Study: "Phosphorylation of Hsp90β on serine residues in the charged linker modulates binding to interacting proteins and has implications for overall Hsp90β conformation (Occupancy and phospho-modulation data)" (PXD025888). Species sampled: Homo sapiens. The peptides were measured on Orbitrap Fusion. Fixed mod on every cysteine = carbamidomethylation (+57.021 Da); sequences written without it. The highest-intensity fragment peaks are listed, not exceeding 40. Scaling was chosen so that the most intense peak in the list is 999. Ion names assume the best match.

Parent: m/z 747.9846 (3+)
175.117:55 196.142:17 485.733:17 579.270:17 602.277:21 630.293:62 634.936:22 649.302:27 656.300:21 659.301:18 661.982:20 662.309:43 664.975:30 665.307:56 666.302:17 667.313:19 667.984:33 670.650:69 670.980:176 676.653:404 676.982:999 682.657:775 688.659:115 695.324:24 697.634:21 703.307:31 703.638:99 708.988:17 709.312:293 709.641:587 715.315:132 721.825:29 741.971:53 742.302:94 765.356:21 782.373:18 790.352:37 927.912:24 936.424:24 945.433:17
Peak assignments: no assignments
Top candidate: unassigned
Measured neutral mass: 2240.932 Da